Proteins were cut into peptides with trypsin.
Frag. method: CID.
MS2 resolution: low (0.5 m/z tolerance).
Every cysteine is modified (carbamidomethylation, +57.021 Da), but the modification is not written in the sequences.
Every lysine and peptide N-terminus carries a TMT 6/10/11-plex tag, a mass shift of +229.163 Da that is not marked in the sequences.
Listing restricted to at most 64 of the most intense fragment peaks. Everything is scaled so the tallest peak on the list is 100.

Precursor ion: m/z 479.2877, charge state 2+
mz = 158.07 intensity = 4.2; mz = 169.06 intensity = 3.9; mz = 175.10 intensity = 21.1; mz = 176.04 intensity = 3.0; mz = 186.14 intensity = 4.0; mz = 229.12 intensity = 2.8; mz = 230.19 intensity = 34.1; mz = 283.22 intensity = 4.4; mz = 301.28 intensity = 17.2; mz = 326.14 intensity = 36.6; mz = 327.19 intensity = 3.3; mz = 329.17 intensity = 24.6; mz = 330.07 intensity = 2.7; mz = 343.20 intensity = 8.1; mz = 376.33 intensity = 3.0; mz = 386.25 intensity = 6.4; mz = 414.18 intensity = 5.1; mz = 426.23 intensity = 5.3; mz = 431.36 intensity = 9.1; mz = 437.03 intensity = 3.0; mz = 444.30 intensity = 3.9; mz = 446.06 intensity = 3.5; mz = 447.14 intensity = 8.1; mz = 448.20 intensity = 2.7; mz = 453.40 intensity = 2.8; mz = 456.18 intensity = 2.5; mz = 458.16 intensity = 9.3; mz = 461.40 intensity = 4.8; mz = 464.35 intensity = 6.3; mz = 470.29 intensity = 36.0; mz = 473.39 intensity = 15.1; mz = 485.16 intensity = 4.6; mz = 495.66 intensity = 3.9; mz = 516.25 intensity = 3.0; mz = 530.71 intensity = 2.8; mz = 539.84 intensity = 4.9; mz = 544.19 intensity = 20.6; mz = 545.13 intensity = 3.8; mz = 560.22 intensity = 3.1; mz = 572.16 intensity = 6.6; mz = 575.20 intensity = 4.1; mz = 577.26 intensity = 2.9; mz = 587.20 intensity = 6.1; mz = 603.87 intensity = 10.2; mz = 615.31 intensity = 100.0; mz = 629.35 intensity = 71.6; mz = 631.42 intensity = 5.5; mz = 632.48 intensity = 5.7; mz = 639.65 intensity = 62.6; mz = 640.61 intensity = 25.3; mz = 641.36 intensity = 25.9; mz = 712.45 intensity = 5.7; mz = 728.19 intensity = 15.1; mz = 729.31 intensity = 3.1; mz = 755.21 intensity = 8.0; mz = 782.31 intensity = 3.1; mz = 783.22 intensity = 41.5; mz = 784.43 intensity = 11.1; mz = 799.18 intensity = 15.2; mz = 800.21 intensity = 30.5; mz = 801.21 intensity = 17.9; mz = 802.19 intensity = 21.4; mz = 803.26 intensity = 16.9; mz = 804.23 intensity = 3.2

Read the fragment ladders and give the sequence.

Precursor m/z 479.2877, charge 2+, neutral mass 956.561 Da.

y ladder, starting at 19.018 for water plus a proton, read from the C-terminus:
y1 175.10: +156.08 = R
y3 343.20: +168.10 = possibly A + P
y4 414.18: +70.98 = A
y5 485.16: +70.98 = A
y7 629.35: +144.19 = possibly G + S
Subtracting the last y ion from MH+: 328.22 = V with the terminal +229.16

b series, N-terminal end first, starting from the mass of a proton (1.007):
b1 329.17: +328.16 = V with the terminal +229.16
b2 386.25: +57.08 = G
b3 473.39: +87.14 = S
b4 544.19: +70.80 = A
b5 615.31: +71.12 = A
b6 712.45: +97.14 = P
MH+ less water exceeds the last b ion by 227.11, corresponding to possibly A + R, or L/I + N, or Q + V

Given the precursor mass, the b ion at 712.45 and the y ion at 175.10 break bonds that are 71.03 apart: A

VGSAAPAR is the matched peptide, and its calculated mass is 956.561 Da.

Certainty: 99%
Ion assignments: b5 at 615.31 | y7 at 629.35 | y3-NH3 at 326.14 | p-H2O^2 at 470.29 | b1 at 329.17 | y1 at 175.10 | b4 at 544.19 | a1 at 301.28 | b3 at 473.39 | y3 at 343.20 | b2 at 386.25 | b6 at 712.45 | y4 at 414.18 | y5 at 485.16 | y1-NH3 at 158.07 | b4 M+1 at 545.13 | a4 at 516.25 | y2-NH3 at 229.12